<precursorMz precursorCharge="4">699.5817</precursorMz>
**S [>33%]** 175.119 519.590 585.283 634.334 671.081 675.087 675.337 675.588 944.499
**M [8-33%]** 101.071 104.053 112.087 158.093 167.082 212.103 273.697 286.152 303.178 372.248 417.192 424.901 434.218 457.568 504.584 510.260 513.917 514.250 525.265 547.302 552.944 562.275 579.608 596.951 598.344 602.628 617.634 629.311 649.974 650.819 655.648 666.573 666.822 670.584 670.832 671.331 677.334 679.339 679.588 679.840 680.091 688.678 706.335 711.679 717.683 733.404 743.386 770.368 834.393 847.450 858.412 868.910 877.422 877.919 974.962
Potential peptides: {"(itraq4)-ARPESERERDGEQS(ph)PNVSLMQR": "75%", "(itraq4)-ARPES(ph)ERERDGEQSPNVSLMQR": "25%"}
Positional isomers that this scan does not fully resolve.
Taxon: Mus musculus
Assigned peaks (best match):
m/z 634.334: y5
m/z 675.337: precursor-H3PO4⁴⁺ isotope
m/z 175.119: y1
m/z 675.588: precursor-H3PO4⁴⁺ 2nd isotope
m/z 944.499: y8
m/z 675.087: precursor-H3PO4⁴⁺
m/z 519.590: b12³⁺
m/z 457.568: b10³⁺
m/z 733.404: y6
m/z 547.302: y4
m/z 434.218: y3
m/z 770.368: b12-NH3²⁺
m/z 847.450: y7
m/z 286.152: y2-NH3
m/z 212.103: PN internal
m/z 598.344: b4
m/z 112.087: R-NH3 immonium
m/z 104.053: M immonium
m/z 562.275: b13³⁺
m/z 372.248: b2
m/z 677.334: b10-NH3²⁺
m/z 417.192: y3-NH3
m/z 834.393: b13-NH3²⁺
m/z 101.071: Q immonium
m/z 303.178: y2
m/z 877.919: b14-H3PO4²⁺ isotope
m/z 158.093: y1-NH3
m/z 877.422: b14-H3PO4²⁺

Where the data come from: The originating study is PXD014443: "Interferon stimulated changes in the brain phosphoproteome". Sample: Mus musculus. Sample conditions: material: primary astrocytes; extract: singly phosphorylated peptides; fraction: 2. Proteins were cut into peptides with trypsin. Note that the instrument was Q Exactive.